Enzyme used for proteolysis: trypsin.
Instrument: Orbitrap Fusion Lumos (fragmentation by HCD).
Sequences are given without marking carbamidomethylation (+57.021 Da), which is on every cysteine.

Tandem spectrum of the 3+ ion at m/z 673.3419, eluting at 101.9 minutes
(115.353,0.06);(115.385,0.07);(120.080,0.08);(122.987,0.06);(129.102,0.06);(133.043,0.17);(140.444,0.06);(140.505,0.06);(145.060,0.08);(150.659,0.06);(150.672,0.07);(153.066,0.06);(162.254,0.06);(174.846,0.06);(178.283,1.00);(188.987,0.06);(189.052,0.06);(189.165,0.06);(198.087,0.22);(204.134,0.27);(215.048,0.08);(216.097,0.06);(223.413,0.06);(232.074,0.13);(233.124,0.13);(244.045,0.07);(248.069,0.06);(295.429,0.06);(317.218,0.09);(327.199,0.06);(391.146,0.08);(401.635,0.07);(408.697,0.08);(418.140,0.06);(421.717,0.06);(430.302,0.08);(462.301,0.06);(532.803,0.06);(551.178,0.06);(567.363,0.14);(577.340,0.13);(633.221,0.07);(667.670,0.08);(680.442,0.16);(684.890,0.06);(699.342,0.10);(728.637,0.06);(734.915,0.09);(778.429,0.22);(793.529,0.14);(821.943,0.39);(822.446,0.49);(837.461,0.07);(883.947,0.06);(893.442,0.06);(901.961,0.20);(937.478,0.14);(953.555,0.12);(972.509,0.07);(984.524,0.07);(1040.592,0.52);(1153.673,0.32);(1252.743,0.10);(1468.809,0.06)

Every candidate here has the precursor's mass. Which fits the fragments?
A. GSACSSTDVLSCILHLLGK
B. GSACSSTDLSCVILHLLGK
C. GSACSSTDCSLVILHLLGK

A, GSACSSTDVLSCILHLLGK. Count the b and y ions that match: 19 for A, 15 for B and 15 for C.

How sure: 0.99
Explained peaks: 129.10 -> y1-18, 133.04 -> C(cam) immonium, 145.06 -> b2, 198.09 -> b3-18, 204.13 -> y2, 216.10 -> b3, 232.07 -> internal AC, 248.07 -> internal CS, 317.22 -> y3, 391.15 -> internal SSTD, 430.30 -> y4, 567.36 -> y5, 577.34 -> y10(2+), 667.67 -> parent-17(3+), 680.44 -> y6, 734.92 -> y13(2+), 778.43 -> y14(2+), 793.53 -> y7, 821.94 -> y15(2+), 822.45 -> y15(2+) iso1, 893.44 -> y16-17(2+), 901.96 -> y16(2+), 937.48 -> y17(2+), 953.56 -> y8, 1040.59 -> y9, 1153.67 -> y10, 1252.74 -> y11, 1468.81 -> y13